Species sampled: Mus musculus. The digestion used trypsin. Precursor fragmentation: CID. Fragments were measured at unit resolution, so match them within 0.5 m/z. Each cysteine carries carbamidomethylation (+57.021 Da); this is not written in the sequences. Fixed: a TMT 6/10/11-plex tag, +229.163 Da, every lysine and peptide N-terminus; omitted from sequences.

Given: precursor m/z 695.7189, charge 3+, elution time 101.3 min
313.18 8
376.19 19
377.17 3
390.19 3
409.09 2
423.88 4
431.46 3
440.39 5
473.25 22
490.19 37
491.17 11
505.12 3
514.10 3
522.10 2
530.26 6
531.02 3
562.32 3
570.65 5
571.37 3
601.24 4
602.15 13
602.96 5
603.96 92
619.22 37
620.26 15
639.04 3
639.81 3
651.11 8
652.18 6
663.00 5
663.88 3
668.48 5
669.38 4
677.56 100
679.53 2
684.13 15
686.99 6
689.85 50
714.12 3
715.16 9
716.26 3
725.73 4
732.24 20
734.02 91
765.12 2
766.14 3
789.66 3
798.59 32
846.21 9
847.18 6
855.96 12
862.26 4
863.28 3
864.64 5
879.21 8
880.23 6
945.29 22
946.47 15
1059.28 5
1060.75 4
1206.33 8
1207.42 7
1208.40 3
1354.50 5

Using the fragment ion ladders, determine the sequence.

For precursor m/z 695.7189 and charge 3+: neutral mass 2084.135 Da.

From a start of water plus a proton (19.018), the y ions read from the C-terminal end:
y1 376.19: +357.17 = K(+229.16)
y2 490.19: +114.00 = N
y3 619.22: +129.03 = E
y4 732.24: +113.02 = L/I
y5 879.21: +146.97 = F
Step from the final y ion to the whole peptide (MH+): 1205.93 = an open gap

The b series goes from the N-terminus, and its starting value is a proton (1.007):
b 846.21: +845.20 = an open gap
b 945.29: +99.08 = V
b 1059.28: +113.99 = N
b 1206.33: +147.05 = F

So far the sequence reads [gap 845.20]VNFFLENK, with masses in place of the unread parts. L is written for L/I.

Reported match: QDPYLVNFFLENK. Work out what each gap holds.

845.20: (+229.16)-QDPYL, 845.449 by calculation
Total: 2084.135 Da calculated, 2084.135 Da from the precursor.

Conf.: 0.99
Peak assignments: 677.56 -> b9²⁺ | 603.96 -> b8²⁺ | 734.02 -> b10²⁺ | 689.85 -> prec-H2O³⁺ | 619.22 -> y3 | 490.19 -> y2 | 798.59 -> b11²⁺ | 945.29 -> b6 | 473.25 -> b6²⁺ or b2 | 732.24 -> y4 | 376.19 -> y1 | 946.47 -> b6 M+1 | 602.15 -> y3-NH3 | 491.17 -> y2 M+1 | 715.16 -> b4-H2O or y4-NH3 | 846.21 -> b5 | 1206.33 -> b8 | 879.21 -> y5 | 1207.42 -> b8 M+1 | 847.18 -> b5 M+1 | 530.26 -> b7²⁺ | 1059.28 -> b7 | 570.65 -> y7²⁺ | 602.96 -> y3-NH3 M+1 | 601.24 -> y3-H2O | 862.26 -> y5-NH3 | 377.17 -> y1 M+1